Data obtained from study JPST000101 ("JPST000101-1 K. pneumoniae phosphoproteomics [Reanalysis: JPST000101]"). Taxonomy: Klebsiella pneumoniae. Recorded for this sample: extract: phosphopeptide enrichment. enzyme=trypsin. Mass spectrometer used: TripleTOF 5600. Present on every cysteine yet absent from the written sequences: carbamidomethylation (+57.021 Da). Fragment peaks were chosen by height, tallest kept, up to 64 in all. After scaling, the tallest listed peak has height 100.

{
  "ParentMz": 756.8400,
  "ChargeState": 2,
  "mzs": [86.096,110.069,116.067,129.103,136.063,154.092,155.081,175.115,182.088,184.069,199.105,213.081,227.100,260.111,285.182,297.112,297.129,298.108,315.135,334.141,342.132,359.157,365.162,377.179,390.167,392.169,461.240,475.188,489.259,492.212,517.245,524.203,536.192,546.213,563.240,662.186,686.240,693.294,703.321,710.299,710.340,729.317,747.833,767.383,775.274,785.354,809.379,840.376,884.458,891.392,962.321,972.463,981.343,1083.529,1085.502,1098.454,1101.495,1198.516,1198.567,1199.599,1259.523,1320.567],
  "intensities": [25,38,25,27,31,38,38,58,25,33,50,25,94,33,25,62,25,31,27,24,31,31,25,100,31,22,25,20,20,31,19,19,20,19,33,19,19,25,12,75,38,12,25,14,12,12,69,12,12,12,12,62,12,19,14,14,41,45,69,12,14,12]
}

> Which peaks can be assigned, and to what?
ion	m/z
y3	377.179
y4	492.212
y5	563.240
y6	710.299
y7	809.379
y9	1101.495
y10	1198.516
b3	315.135
y4-NH3	475.188
y5-NH3	546.213
y6-NH3	693.294
b3-NH3	298.108
b5-NH3	524.203
b7-H2O	785.354
precursor-H2O^2	747.833
int FAD	334.141
int DPE	342.132
int PEY	390.167

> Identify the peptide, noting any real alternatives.
QADPEYVFADSDR
Estimated probability: 0.99
Also possible: none close

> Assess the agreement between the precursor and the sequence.
From the calculated m/z, 756.8337, an error of +8.3 ppm follows.